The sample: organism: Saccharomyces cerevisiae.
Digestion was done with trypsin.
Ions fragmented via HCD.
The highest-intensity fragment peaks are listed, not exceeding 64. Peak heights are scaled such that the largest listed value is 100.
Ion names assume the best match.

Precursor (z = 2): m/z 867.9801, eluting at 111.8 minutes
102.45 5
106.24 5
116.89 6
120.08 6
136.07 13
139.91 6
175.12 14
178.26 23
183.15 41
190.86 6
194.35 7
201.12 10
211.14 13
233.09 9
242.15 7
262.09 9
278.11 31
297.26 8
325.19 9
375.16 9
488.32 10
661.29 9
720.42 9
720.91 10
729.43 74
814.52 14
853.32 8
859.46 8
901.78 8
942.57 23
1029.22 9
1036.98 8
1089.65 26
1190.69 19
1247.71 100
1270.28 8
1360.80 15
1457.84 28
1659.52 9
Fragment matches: y1 = 175.12; y4 = 488.32; y7 = 814.52; y8 = 942.57; y9 = 1089.65; y10 = 1190.69; y11 = 1247.71; y12 = 1360.80; y13 = 1457.84; y13++ = 729.43; b2 = 278.11; b3 = 375.16; y13-H2O++ = 720.42; y13-NH3++ = 720.91; parent-NH3++ = 859.46; PI-CO internal = 183.15; SL internal = 201.12; PI internal = 211.14; NPI internal = 325.19; imm(F) = 120.08; imm(Y) = 136.07
Potential peptides:
1. YNPIGTFQNIVSLLR - high, 99%
Mods: none | Molecular formula: C80H127N21O22 | Theoretical neutral mass: 1733.9465 Da | Matched intensity: 76% | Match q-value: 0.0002 | Order not fixed by the main ion series: Y1-N2, N9-V11, S12-L14